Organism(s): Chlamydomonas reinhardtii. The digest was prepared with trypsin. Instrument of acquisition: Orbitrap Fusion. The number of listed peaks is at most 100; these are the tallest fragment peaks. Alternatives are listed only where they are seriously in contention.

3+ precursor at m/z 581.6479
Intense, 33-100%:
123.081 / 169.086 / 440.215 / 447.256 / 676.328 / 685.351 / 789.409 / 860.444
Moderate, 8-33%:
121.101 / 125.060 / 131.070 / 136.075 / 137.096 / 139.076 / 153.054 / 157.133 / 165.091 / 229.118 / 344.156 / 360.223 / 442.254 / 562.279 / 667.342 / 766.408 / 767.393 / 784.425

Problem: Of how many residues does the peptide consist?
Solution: 17 residues in total.

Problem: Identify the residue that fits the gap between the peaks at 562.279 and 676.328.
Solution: Gap of 114.049 observed, consistent with residue mass 114.043 for asparagine (N).

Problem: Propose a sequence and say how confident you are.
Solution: QNTLLDVVAINDSGGVK
Probability correct: 99%
Other contenders: none in contention

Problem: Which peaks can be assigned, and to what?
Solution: internal LD at 229.118, b3 at 344.156, y4 at 360.223, b4-17 at 440.215, y5 at 447.256, y6 at 562.279, b6-18 at 667.342, y7 at 676.328, b6 at 685.351, b7-18 at 766.408, b7-17 at 767.393, b7 at 784.425, y8 at 789.409, y9 at 860.444

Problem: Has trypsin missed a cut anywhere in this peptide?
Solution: There are none.

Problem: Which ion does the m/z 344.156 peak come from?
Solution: Ion: b3. m/z: 344.156. Corresponds to the first 3 residues (QNT), charge 1+.